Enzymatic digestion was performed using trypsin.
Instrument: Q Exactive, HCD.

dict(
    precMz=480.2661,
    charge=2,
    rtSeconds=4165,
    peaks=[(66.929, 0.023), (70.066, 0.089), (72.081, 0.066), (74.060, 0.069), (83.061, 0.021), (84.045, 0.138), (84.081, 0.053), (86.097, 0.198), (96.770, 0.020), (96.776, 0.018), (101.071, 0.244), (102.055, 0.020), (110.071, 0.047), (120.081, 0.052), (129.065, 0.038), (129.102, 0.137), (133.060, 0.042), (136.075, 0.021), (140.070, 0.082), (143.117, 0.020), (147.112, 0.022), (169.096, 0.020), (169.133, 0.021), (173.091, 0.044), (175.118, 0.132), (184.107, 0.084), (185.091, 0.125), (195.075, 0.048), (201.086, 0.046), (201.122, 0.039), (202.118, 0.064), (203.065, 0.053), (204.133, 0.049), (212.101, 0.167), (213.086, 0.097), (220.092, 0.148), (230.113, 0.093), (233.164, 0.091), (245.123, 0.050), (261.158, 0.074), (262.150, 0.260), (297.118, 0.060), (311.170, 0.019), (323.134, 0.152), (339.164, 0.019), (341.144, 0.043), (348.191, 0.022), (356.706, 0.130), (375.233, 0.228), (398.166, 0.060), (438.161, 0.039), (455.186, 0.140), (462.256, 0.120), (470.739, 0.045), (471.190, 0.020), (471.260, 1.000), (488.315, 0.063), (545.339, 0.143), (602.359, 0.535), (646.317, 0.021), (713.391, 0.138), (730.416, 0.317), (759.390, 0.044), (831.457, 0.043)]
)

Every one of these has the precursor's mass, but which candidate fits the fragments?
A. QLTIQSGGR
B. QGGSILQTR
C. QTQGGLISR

C: QTQGGLISR. Ion types: b and y; matched: 2 for A, 2 for B and 9 for C.

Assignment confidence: 0.99
Interpreted peaks: imm. T at 74.060, imm. Q-17 at 84.045, imm. L/I at 86.097, a(1) at 101.071, y(1) at 175.118, int(IS) at 201.122, a(2) at 202.118, b(2)-18 at 212.101, b(2)-17 at 213.086, b(2) at 230.113, y(2)-17 at 245.123, y(2) at 262.150, b(3)-17 at 341.144, y(7)-18(2+) at 356.706, y(3) at 375.233, b(4)-17 at 398.166, b(5)-17 at 455.186, precursor-18(2+) at 471.260, y(4) at 488.315, y(5) at 545.339, y(6) at 602.359, y(7)-17 at 713.391, y(7) at 730.416, y(8) at 831.457